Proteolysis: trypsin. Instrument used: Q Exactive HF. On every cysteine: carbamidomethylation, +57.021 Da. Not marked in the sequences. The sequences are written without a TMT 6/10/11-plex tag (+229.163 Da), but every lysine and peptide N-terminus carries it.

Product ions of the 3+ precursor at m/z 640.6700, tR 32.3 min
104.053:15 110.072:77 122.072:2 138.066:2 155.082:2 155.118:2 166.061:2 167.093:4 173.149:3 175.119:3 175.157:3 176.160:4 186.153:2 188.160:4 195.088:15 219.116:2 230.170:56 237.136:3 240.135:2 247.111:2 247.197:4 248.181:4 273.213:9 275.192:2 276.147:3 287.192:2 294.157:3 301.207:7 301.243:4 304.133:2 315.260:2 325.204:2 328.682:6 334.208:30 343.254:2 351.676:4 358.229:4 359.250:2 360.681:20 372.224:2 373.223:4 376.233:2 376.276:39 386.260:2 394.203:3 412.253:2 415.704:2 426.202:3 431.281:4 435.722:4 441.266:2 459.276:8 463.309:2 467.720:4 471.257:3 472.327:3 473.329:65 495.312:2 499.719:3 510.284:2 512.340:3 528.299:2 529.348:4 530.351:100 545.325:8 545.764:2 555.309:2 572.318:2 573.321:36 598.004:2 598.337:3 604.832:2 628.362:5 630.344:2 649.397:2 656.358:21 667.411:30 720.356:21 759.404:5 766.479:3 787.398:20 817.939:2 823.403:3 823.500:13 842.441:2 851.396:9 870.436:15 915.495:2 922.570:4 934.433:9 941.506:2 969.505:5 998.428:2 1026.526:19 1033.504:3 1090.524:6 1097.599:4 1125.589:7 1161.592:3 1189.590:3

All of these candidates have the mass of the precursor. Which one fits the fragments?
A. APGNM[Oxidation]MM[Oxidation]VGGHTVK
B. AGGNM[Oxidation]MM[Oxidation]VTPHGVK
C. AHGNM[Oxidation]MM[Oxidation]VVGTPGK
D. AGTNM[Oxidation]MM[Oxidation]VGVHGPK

D

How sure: 0.98
Peaks accounted for:
y3 530.351
imm. H 110.072
y2 473.329
whole tag 230.170
y1 376.276
b4 573.321
y4++ 334.208
y4 667.411
b5 720.356
b5-CH4SO 656.358
b6-CH4SO 787.398
int. HG 195.088
imm. M 104.053
y6 823.500
b6 851.396
b7-CH4SO 934.433
a1 273.213
a4 545.325
b3 459.276
b1 301.207
b9-CH4SO 1090.524
int. HG-CO 167.093
b2 358.229
a3 431.281
y7 922.570
y3-H2O 512.340
int. GVH 294.157
y5 766.479
int. VH 237.136
a6 823.403
b8-CH4SO 1033.504
b10-CH4SO 1189.590
int. M[Oxidation]V-CO 219.116
int. M[Oxidation]V 247.111
b7 998.428
b3-H2O 441.266
b4-H2O 555.309
y1-NH3 359.250
y4-H2O 649.397
y6++ 412.253
int. M[Oxidation]VG 304.133
int. GP 155.082